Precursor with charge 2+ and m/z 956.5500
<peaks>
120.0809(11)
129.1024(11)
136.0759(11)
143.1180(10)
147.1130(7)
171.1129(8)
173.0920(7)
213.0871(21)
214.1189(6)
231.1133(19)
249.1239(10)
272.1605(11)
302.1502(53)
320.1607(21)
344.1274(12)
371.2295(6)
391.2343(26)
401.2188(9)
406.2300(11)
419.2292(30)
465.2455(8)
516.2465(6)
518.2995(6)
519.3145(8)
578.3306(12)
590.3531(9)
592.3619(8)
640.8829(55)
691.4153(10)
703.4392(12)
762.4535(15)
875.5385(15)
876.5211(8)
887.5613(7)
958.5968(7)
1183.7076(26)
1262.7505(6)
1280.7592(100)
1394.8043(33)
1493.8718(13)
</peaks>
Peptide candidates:
  FTAVVNPPQAAILAIGTTK [99%]
Formula: C88H146N22O25 | Theoretical neutral mass: 1911.0829 Da | Precursor error: +1.3 ppm | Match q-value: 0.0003 | From protein: Acetyltransferase component of pyruvate dehydrogenase complex (LAT1, A0ABP0B9N1) | Residues: 394-412 | Measured neutral mass: 1911.085 Da | Order not shown by the fragments: F1-T2, P8-Q9, A11-I12, G16-T18
What each peak is: 147.1130 -> y1, 406.2300 -> y4, 519.3145 -> y5, 590.3531 -> y6, 703.4392 -> y7, 887.5613 -> y9, 958.5968 -> y10, 1183.7076 -> y12, 592.3619 -> y12 2+, 1280.7592 -> y13, 640.8829 -> y13 2+, 1394.8043 -> y14, 1493.8718 -> y15, 249.1239 -> b2, 320.1607 -> b3, 419.2292 -> b4, 518.2995 -> b5, 129.1024 -> y1-H2O, 1262.7505 -> y13-H2O, 231.1133 -> b2-H2O, 302.1502 -> b3-H2O, 401.2188 -> b4-H2O, 391.2343 -> a4, 143.1180 -> int(AV-CO), 171.1129 -> int(AV), 173.0920 -> int(TA), 214.1189 -> int(VN), 272.1605 -> int(TAV), 371.2295 -> int(TAVV), 465.2455 -> int(PPQAA), 578.3306 -> int(PPQAAI), 120.0809 -> imm. F

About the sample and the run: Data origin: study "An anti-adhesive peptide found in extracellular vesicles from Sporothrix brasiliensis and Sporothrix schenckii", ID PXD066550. The sample originates from Sporothrix sp. Digestion of the proteins employed trypsin. Instrument = Orbitrap Exploris 480; fragmentation = HCD.